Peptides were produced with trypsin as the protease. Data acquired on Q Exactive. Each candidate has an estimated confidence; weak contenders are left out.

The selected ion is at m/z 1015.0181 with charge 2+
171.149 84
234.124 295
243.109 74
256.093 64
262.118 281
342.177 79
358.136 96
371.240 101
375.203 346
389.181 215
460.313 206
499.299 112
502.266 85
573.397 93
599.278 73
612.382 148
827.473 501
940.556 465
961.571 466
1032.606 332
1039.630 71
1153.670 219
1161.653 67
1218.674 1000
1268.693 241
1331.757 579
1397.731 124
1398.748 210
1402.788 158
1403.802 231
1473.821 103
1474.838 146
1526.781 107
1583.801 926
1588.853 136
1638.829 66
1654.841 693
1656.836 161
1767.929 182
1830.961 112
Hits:
#1 NFLAGEEDNVISQIQRPV (confidence 0.99)
Elemental formula: C88H141N25O30; Calculated mass: 2028.0276 Da; Share of listed intensity explained: 50%; Neutral mass: 2028.022 Da; Order not fixed by the main ion series: N1-F2, S12-Q13, R16-V18
What each peak is: y3 +RPV (371.24), y4 +Q (499.30), y5 +I (612.38), y7 +SQ (827.47), y8 +I (940.56), y9 +V (1039.63), y10 +N (1153.67), y11 +D (1268.69), y12 +E (1397.73), y13 +E (1526.78), y14 +G (1583.80), y15 +A (1654.84), y16 +L (1767.93), b2 +NF (262.12), b3 +L (375.20), a2 (234.12)